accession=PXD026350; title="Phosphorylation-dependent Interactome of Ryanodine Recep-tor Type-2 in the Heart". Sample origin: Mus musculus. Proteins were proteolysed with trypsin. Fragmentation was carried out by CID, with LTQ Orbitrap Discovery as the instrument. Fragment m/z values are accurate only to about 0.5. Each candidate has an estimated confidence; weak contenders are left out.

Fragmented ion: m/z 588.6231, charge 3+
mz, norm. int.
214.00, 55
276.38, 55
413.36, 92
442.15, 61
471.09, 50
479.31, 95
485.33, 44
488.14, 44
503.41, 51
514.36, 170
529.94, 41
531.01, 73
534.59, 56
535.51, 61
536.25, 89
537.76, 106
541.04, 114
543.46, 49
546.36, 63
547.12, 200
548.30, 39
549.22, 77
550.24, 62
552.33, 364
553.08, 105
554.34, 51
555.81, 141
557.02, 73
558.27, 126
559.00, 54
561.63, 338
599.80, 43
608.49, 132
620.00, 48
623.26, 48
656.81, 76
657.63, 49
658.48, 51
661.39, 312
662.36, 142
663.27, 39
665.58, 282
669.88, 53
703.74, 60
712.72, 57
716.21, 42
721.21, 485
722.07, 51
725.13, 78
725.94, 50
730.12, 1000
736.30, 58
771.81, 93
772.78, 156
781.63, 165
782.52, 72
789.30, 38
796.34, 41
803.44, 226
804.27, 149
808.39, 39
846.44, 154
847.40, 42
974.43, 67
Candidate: [+57.0215]-TM[+15.9949]ENLKQGQFTHTR - 85%
Modified residues: carbamidomethylation on the N-terminus and oxidation on M2 | Calculated mass: 1762.8421 Da | Precursor mass error: +3.1 ppm | Share of listed intensity explained: 35% | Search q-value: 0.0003
Labelled peaks: y12++ at 730.12 | y5+ at 661.39 | y11++ at 665.58 | y13++ at 803.44 | y4+ at 514.36 | y7+ at 846.44 | y10++ at 608.49 | y3+ at 413.36 | y13+++ at 536.25 | b4+ at 549.22 | y7+ isotope at 847.40